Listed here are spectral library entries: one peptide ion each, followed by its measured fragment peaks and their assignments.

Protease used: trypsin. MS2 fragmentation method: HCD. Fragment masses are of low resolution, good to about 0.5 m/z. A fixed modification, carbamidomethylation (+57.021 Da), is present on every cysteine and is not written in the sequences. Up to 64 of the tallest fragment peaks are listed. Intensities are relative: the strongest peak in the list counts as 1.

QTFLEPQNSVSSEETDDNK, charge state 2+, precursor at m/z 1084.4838
160.12 (0.147)
168.01 (0.088)
176.06 (0.084)
178.08 (1.000)
179.19 (0.087)
180.08 (0.066)
184.16 (0.084)
185.22 (0.066)
194.10 (0.105)
198.09 (0.061)
202.11 (0.061) a2
204.11 (0.134)
204.99 (0.060)
210.03 (0.298)
212.00 (0.138) b2-H2O
213.10 (0.063)
226.11 (0.107)
230.12 (0.176) b2
243.12 (0.087) y2-H2O
261.18 (0.131) y2
262.12 (0.130)
274.15 (0.135)
280.07 (0.051)
296.17 (0.049)
314.15 (0.078)
340.23 (0.148)
341.15 (0.057)
342.05 (0.077)
346.11 (0.051)
355.18 (0.058)
359.27 (0.217) b3-H2O or y3-NH3
366.32 (0.062)
377.18 (0.206) b3
427.22 (0.059)
446.23 (0.049)
454.92 (0.051)
463.21 (0.057)
472.31 (0.107) b4-H2O
473.20 (0.050)
573.38 (0.064)
574.20 (0.053)
592.31 (0.099) y5
593.21 (0.070)
601.37 (0.083) b5-H2O
619.38 (0.068) b5
721.46 (0.100) y6
743.38 (0.061)
766.84 (0.050)
775.86 (0.049)
850.44 (0.074) y7
937.54 (0.076) y8
941.57 (0.049) b8-NH3
958.49 (0.069) b8
1024.55 (0.233) y9
1025.55 (0.139) y9 13C
1123.66 (0.085) y10
1210.69 (0.072) y11
1324.69 (0.058) y12
1325.76 (0.092)
1404.53 (0.049)
1531.81 (0.053) y14-H2O
1549.84 (0.202) y14
1550.79 (0.186) y14 13C
1551.83 (0.067)
ID confidence: 0.99

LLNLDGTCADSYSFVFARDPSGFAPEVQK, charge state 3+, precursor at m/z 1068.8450
147.16 (0.085) y1
183.16 (0.118)
199.22 (0.614) a2
200.18 (0.339)
211.12 (0.108)
227.20 (0.646) b2
228.15 (0.494)
229.23 (0.085)
239.13 (0.079)
256.14 (0.074)
257.20 (0.193) y2-H2O
258.14 (0.242) y2-NH3
275.22 (0.243) y2
296.26 (0.072)
298.16 (0.100)
324.25 (0.070) b3-NH3
326.20 (0.260)
341.30 (0.566) b3
342.18 (0.087)
343.14 (0.164)
369.24 (0.105)
374.25 (0.218) y3
397.23 (0.068)
426.28 (0.107)
439.21 (0.069)
454.30 (0.212) b4
455.20 (0.068) b4 13C
456.28 (0.113)
569.42 (0.088) b5
579.25 (0.072)
582.41 (0.069) y5-H2O
583.39 (0.064)
597.34 (0.080)
600.46 (1.000) y5
601.49 (0.313) y5 13C
602.44 (0.080)
671.45 (0.159) y6
824.39 (0.070) y15^2
941.77 (0.174) y17^2
949.65 (0.096)
1023.16 (0.086) y18^2
1059.70 (0.435) y10
1060.64 (0.209) y10 13C
1066.57 (0.157) y19^2
1073.54 (0.065)
1124.26 (0.125) y20^2
1124.71 (0.068)
1160.15 (0.067)
1175.70 (0.080)
1239.70 (0.069) y22^2
1290.25 (0.062) y23^2
1290.72 (0.066)
1318.67 (0.086) y24^2
1319.24 (0.166)
1401.80 (0.095) y13
1532.94 (0.111)
1533.92 (0.063)
1548.94 (0.201) y14
1549.95 (0.151) y14 13C
1577.85 (0.121)
1578.77 (0.074)
1647.93 (0.123) y15
1648.94 (0.085) y15 13C
1882.13 (0.081) y17
ID confidence: 0.99

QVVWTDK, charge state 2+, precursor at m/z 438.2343
98.12 (0.445)
99.02 (0.155)
101.04 (0.149) a1
102.99 (0.189)
110.11 (0.461)
115.03 (0.293)
116.08 (0.120)
120.03 (0.096)
127.08 (0.235)
129.08 (0.658) y1-H2O
130.09 (0.620)
131.09 (0.085)
133.08 (0.134)
134.03 (0.093)
135.03 (0.091)
143.11 (0.993)
144.17 (0.187)
147.10 (0.419) y1
155.15 (0.250)
159.05 (0.295) W immonium
160.00 (0.311)
166.04 (0.122)
167.08 (0.103)
171.10 (0.108)
173.01 (0.089)
175.10 (0.144)
176.01 (0.165)
178.08 (1.000)
182.17 (0.371)
183.14 (0.597)
184.18 (0.170)
185.08 (0.087)
186.14 (0.087)
187.09 (0.131)
189.16 (0.086)
193.01 (0.103)
200.14 (0.127) a2
201.12 (0.093)
204.12 (0.288)
207.16 (0.108)
209.11 (0.085)
210.04 (0.718) b2-H2O
211.09 (0.321)
212.04 (0.166)
213.11 (0.089)
226.12 (0.113)
235.19 (0.178)
244.10 (0.106)
246.11 (0.132)
256.22 (0.119)
262.15 (0.198) y2
278.05 (0.083)
309.17 (0.101) b3-H2O
319.18 (0.108)
363.24 (0.125) y3
364.11 (0.119)
409.21 (0.093)
427.16 (0.203)
467.24 (0.219)
467.76 (0.084)
472.24 (0.115)
479.19 (0.103)
524.21 (0.113)
730.36 (0.084)
ID confidence: 0.90